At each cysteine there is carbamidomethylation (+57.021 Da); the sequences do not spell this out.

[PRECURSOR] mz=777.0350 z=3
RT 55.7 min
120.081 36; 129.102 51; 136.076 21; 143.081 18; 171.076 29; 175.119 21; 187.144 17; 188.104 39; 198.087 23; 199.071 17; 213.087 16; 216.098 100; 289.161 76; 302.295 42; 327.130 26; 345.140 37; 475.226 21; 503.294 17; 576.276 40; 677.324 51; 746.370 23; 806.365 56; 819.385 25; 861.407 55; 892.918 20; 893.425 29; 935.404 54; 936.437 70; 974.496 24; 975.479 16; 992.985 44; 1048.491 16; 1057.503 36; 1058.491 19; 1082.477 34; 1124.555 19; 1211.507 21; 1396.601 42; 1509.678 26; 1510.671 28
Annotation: y1 +R (175.119), y2 +N (289.161), y4 +AD (475.226), y5 +T (576.276), y6 +T (677.324), y7 +E (806.365), y8 +E (935.404), y9 +F (1082.477), y10 +E (1211.507), y12 +GQ (1396.601), y13 +L (1509.678), y14++ +K (819.385), y15++ +F (892.918), y16++ +S (936.437), y17++ +I (992.985), y18++ +E (1057.503), b2 +NT (216.098), b3 +E (345.140), y18-H2O++ (1048.491), b2-H2O (198.087), b2-NH3 (199.071), b3-H2O (327.130), a2 (188.104), F immonium (120.081), y15++ isotope (893.425), y13 isotope (1510.671)
Suggested sequence: NTEISFKLGQEFEETTADNR
Match confidence: confident, 99%
Modified residues: none
Elemental formula: C99H153N27O38
Calculated monoisotopic mass: 2328.0870 Da
Cleavages seen: 16 of 19
Source protein: Myelin P2 protein (PMP2, P02689)
Position in protein: 60-79
Observed mass: 2328.083 Da
Stretches of unproven order: N1-T2, G9-Q10, A17-D18

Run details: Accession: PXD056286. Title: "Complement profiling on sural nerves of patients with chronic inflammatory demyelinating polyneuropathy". Origin (species): Homo sapiens. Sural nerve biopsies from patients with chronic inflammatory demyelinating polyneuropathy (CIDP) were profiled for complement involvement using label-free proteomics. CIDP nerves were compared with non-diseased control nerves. Conditions of this sample: material: sural nerve. Digestion protease: trypsin. Instrument: Q Exactive HF; fragmentation: HCD.